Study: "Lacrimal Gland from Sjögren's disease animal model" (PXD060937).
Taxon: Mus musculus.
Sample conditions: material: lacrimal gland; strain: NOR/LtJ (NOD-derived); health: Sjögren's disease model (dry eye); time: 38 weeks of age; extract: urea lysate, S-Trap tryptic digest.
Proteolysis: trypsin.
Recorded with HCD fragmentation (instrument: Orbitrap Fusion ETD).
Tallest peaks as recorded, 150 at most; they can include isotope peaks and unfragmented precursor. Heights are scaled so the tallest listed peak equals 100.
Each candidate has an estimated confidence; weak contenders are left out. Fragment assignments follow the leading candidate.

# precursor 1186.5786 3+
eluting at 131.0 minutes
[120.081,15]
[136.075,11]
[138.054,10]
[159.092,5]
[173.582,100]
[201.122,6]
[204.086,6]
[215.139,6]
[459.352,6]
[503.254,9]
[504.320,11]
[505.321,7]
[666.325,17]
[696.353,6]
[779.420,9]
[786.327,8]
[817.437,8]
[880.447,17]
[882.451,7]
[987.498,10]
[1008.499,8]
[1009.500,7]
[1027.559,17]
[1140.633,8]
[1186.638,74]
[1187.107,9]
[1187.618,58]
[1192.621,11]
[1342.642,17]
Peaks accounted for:
y5: 503.254
y6: 666.325
y7: 779.420
y8: 880.447
y9: 1008.499
y11: 1192.621
b7-H2O: 786.327
b12-NH3: 1342.642
Imm-Y: 136.075
Imm-W: 159.092
y9 iso1: 1009.500
Top hit: GMVWNTDLVETLELQNLM[Oxidation]LC[Methylthio]ALQTIYGAEAR
ID confidence: uncertain
Close rivals: GM[Oxidation]VWNTDLVETLELQNLMLC[Methylthio]ALQTIYGAEAR, outside chance
Neutral mass: 3556.714 Da